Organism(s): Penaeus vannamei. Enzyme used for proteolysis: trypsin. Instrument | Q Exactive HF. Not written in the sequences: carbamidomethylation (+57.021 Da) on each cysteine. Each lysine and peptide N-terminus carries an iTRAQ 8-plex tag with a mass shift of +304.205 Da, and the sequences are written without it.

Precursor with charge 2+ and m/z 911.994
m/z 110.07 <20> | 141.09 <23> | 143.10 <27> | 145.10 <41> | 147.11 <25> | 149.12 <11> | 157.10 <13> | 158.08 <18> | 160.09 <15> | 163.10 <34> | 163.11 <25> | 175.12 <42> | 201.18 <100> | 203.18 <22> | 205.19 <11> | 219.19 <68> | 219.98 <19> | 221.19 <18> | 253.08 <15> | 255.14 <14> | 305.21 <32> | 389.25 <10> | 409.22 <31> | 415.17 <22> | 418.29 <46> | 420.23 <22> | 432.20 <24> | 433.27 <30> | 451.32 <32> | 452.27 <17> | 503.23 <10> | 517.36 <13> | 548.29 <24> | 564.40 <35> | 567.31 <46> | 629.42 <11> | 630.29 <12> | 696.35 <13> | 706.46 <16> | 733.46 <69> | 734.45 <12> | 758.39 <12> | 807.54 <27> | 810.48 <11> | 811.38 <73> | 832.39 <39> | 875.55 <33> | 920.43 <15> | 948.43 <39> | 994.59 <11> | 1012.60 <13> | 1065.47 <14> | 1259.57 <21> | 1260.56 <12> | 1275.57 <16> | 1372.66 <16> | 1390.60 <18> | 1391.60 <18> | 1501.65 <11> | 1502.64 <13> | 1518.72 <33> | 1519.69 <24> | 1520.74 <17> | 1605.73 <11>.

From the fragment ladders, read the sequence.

The precursor is at m/z 911.994, its charge is 2+, and its neutral mass is 1821.973 Da.

y ions in order from the C-terminus, measured from water plus a proton (19.018):
y1 451.32: +432.30 = K(+304.21)
y2 564.40: +113.08 = L/I
y? 875.55: +311.15 = a gap, left open
y? 1012.60: +137.05 = H
How far from the last y ion to MH+? 810.38 = a gap, left open

b series, read from the N-terminus, beginning at a proton (1.007):
b1 452.27: +451.26 = F with the terminal +304.21
b2 567.31: +115.04 = D
b3 696.35: +129.04 = E
b4 811.38: +115.03 = D
b5 948.43: +137.05 = H
b? 1259.57: +311.14 = a gap, left open
b? 1372.66: +113.09 = L/I
Whole peptide (MH+, less water) minus the last b ion: 432.31 = K(+304.21)

Putting the steps together: FDEDH<gap 311.14>LK. This is not a full sequence. I and L are not distinguished.

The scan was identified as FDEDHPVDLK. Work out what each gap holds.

311.14 = PVD (calculated 311.148)
Its calculated mass is 1821.972 Da, and the precursor gives 1821.973.

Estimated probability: 0.99
Matched peaks: 110.07 (Imm-H); 305.21 (tag ion); 451.32 (y1); 452.27 (b1); 564.40 (y2); 567.31 (b2); 630.29 (b8++); 696.35 (b3); 811.38 (b4); 875.55 (y5); 948.43 (b5); 994.59 (y6-H2O); 1012.60 (y6); 1259.57 (b8); 1372.66 (b9)